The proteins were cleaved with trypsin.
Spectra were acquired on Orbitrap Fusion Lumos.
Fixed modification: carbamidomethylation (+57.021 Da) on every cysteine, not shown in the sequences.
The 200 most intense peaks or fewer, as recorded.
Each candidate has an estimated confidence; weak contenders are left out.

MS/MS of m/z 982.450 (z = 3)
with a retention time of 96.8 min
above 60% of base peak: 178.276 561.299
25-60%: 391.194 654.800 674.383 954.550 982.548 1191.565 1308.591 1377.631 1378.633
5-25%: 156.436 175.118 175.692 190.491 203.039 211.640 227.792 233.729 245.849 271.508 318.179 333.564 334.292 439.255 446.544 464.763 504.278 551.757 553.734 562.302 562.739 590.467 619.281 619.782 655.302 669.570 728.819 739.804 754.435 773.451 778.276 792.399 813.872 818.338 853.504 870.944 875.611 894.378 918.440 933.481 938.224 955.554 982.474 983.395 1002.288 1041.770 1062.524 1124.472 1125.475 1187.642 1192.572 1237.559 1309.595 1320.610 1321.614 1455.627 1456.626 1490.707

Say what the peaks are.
[(175.118, "y1"), (391.194, "y3"), (504.278, "y4"), (561.299, "y5"), (562.302, "y5 13C"), (674.383, "y6"), (773.451, "y7"), (894.378, "b7"), (933.481, "y8"), (1062.524, "y9"), (1124.472, "b9"), (1125.475, "b9 13C"), (1191.565, "y10"), (1192.572, "y10 13C"), (1237.559, "b10"), (1308.591, "b11"), (1309.595, "b11 13C"), (1320.610, "y11"), (1321.614, "y11 13C"), (1377.631, "y12"), (1378.633, "y12 13C"), (1455.627, "b12"), (1456.626, "b12 13C"), (1490.707, "y13")]

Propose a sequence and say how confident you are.
FPYPCTQTELAM[Oxidation]IGEEECVLGLTDR (99%)

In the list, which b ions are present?
b7, b9, b10, b11 and b12.

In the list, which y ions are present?
y1, y3, y4, y5, y6, y7, y8, y9, y10, y11, y12 and y13.

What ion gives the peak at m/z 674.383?
Identity of m/z 674.383: y6 - the last 6 residues (LGLTDR), charge 1+.